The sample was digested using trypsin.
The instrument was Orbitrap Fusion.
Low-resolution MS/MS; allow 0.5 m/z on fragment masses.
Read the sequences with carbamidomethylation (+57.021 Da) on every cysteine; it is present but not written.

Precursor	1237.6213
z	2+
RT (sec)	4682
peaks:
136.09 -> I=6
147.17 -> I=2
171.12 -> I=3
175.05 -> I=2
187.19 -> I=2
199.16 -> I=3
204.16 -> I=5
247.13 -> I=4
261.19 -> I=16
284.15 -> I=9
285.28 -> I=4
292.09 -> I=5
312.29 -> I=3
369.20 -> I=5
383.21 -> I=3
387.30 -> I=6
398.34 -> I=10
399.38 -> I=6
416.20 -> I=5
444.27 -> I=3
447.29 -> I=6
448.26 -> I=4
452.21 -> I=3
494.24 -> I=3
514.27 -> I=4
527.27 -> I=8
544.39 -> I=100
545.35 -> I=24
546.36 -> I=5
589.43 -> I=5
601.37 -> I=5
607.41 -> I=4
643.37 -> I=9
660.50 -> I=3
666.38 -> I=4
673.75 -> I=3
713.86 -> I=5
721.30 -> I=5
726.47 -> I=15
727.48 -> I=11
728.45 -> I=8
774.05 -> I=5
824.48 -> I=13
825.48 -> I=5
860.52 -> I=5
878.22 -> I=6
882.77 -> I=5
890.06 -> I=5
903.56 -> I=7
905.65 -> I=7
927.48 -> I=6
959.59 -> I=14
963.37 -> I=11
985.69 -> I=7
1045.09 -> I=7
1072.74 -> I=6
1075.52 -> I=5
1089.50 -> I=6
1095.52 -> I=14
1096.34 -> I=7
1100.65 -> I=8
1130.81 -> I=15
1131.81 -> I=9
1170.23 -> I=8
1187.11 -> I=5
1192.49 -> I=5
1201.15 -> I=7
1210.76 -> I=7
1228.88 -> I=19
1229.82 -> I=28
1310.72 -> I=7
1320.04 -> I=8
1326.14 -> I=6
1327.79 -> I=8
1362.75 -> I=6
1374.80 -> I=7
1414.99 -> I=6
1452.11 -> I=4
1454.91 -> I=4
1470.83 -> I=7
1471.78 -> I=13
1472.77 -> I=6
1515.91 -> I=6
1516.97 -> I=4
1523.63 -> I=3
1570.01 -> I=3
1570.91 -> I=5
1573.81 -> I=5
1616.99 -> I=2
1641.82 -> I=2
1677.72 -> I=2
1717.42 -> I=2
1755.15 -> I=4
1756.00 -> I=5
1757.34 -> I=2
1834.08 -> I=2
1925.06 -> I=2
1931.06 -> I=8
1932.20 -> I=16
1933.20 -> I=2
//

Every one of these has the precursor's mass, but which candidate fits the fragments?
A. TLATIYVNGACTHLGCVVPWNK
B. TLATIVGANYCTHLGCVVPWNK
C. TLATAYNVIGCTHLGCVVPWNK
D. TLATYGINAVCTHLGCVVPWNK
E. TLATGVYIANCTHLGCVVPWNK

D
Matched b and y ions: 15 for A, 16 for B, 16 for C, 22 for D and 18 for E.

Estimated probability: 99%
Explained peaks:
imm Y: 136.09
y1: 147.17
a2: 187.19
y2: 261.19
b4: 387.30
y3: 447.29
y4-NH3: 527.27
y4: 544.39
y4 isotope: 545.35
b6-H2O: 589.43
b6: 607.41
y5: 643.37
b9: 905.65
y8: 959.59
y17++: 963.37
y9: 1072.74
y19++: 1095.52
y20++: 1130.81
precursor-H2O++: 1228.88
y11: 1310.72
a13: 1374.80
y12: 1470.83
b14: 1515.91
b14 isotope: 1516.97
y17: 1925.06
b18: 1931.06